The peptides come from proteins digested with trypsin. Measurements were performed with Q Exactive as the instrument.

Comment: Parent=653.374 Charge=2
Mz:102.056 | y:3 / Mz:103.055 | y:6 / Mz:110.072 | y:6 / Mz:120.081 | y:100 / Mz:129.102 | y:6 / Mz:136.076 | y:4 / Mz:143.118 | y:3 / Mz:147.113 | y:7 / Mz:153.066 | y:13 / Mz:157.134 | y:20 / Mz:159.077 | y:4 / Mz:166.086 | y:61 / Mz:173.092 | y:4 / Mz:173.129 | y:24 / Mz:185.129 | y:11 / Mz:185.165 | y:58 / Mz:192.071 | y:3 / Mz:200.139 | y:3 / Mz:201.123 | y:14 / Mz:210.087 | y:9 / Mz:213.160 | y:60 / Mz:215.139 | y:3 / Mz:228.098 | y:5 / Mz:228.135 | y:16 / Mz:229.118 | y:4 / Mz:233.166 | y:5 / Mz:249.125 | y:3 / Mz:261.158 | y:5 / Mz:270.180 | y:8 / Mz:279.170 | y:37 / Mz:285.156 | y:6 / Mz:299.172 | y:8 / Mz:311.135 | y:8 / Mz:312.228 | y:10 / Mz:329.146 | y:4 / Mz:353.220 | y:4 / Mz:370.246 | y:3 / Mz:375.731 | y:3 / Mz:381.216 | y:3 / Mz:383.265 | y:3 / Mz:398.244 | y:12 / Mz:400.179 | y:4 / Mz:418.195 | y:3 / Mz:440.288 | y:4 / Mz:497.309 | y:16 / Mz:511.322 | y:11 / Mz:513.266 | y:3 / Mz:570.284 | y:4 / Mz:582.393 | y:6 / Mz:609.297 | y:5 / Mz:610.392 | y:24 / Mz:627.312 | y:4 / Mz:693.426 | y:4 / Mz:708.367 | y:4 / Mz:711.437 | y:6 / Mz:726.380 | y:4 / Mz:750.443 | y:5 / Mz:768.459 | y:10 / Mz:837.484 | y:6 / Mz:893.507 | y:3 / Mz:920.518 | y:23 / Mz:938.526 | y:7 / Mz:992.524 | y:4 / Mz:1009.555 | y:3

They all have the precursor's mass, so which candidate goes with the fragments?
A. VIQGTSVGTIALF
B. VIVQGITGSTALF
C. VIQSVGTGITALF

Final answer: B, VIVQGITGSTALF.

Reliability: 99%
Matched peaks:
- 120.081: immonium F
- 166.086: y1
- 213.160: b2
- 185.165: a2
- 279.170: y2
- 610.392: b6
- 157.134: internal AL-28
- 497.309: b5
- 228.135: internal VQ
- 185.129: internal AL
- 768.459: b8
- 312.228: b3
- 299.172: internal QGI
- 938.526: b10-18
- 711.437: b7
- 285.156: internal VQG
- 837.484: b9-18
- 261.158: y2-18
- 159.077: internal TG
- 440.288: b4
- 173.092: internal TA
- 693.426: b7-18
- 200.139: internal VQ-28
- 215.139: internal IT